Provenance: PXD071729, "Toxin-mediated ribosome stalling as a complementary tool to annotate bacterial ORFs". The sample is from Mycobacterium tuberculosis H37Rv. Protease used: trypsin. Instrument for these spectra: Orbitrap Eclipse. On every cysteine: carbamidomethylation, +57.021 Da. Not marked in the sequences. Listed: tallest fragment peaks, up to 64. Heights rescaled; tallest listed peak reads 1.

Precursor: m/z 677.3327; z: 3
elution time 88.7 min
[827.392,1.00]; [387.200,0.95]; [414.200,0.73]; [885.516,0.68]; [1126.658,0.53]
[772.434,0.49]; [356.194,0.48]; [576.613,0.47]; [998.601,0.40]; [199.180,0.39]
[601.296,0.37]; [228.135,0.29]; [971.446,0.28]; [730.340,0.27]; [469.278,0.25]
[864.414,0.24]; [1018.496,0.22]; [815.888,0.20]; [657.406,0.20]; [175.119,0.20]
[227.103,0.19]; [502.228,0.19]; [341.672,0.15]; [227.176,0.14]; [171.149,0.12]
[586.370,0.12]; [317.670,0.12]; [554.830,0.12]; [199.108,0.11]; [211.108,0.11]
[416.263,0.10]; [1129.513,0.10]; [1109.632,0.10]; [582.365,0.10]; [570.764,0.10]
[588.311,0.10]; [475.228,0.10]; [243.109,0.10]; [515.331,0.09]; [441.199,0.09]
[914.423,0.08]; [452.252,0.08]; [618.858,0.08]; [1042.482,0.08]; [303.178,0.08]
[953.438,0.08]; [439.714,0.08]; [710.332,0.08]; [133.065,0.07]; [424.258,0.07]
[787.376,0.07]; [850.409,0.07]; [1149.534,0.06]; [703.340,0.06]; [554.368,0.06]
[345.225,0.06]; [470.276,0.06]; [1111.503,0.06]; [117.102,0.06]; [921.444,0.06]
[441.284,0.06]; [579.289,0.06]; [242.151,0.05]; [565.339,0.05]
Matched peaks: y_1 175.12, y_3 387.20, y_4 502.23, y_5 601.30, y_6 730.34, y_7 827.39, y_7++ 414.20, y_8 914.42, y_9 971.45, y_10 1042.48, y_11 1129.51, b_2 227.18, b_5 469.28, b_6 582.37, b_7 772.43, y_9-H2O 953.44, y_11-H2O 1111.50, b_5-NH3 452.25, b_6-NH3 565.34, a_2 199.18, a_5 441.28, a_6 554.37, internal PE-CO 199.11, internal PE 227.10, internal LGG 228.14, internal QL 242.15, internal GGQ 243.11, internal LGGQ 356.19, internal PEVD 441.20
Peptide call: LLGGQLW[Trp->Kynurenin]ESAGSPEVDPDR
Reliability: probable, 90%
Monoisotopic mass: 2028.9752 Da
Cleavages seen: 14 of 18
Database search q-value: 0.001
Protein match: 3-oxoacyl-[acyl-carrier-protein] synthase 1 (kasA, P9WQD9)
Position in protein: 89-107
Order not shown by the fragments: G3-Q5, P17-D18